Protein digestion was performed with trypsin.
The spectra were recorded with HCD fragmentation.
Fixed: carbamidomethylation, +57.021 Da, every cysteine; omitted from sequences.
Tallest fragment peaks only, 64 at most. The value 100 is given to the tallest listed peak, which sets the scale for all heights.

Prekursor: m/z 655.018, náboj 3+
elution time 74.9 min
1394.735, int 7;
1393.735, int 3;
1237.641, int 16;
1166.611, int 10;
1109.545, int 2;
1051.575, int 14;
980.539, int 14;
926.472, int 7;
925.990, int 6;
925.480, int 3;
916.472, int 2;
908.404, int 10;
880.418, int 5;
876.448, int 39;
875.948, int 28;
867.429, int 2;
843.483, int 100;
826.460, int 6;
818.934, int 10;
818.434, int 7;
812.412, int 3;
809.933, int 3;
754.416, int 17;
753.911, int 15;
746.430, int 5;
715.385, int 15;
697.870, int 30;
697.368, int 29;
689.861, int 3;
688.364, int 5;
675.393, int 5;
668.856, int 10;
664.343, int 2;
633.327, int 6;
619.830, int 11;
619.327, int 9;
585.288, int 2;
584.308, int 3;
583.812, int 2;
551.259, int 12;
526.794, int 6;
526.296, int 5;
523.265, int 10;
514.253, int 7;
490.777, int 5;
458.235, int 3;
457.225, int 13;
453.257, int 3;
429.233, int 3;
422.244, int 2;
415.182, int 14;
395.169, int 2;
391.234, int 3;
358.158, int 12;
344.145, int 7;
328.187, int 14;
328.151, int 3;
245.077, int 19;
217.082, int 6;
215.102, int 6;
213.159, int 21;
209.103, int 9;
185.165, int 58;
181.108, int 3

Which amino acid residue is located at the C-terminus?
Lysine, K.

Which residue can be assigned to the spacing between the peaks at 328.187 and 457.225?
Difference 129.038, in line with glutamate (E) (residue mass 129.043).

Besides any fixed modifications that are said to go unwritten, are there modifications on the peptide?
None.

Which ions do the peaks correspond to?
391.234 y3 | 675.393 y6 | 746.430 y7 | 843.483 y8 | 422.244 y8++ | 980.539 y9 | 490.777 y9++ | 1051.575 y10 | 526.296 y10++ | 1166.611 y11 | 583.812 y11++ | 1237.641 y12 | 619.327 y12++ | 668.856 y13++ | 1393.735 y14 | 697.368 y14++ | 753.911 y15++ | 818.434 y16++ | 875.948 y17++ | 925.480 y18++ | 213.159 b2 | 328.187 b3 | 457.225 b4 | 826.460 y8-NH3 | 688.364 y14-H2O++ | 867.429 y17-NH3++ | 916.472 y18-H2O++ | 664.343 b14-H2O++ | 185.165 a2 | 429.233 a4 | 181.108 int(AH-CO) | 209.103 int(AH) | 215.102 int(VD) | 217.082 int(DE-CO) | 245.077 int(DE) | 344.145 int(VDE) | 358.158 int(DEL) | 395.169 int(ADAH) | 415.182 int(DELG) | 453.257 int(PAGAR) | 526.794 y10++ isotope | 619.830 y12++ isotope | 697.870 y14++ isotope | 754.416 y15++ isotope | 818.934 y16++ isotope | 876.448 y17++ isotope | 925.990 y18++ isotope

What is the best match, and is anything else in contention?
IVDELGVADAHPAGARPFK, probability 99%

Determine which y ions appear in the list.
y3, y6, y7, y8, y9, y10, y11, y12, y13, y14, y15, y16, y17 and y18.

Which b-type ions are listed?
b2, b3 and b4.

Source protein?
2-methylcitrate dehydratase (B9G79_06770, A0A1Z3N741, Bdellovibrio bacteriovorus), residues 422 to 440 (other genes whose proteins hold it: 2).

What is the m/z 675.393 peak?
m/z 675.393 = y6; the last 6 residues (GARPFK), charge 1+.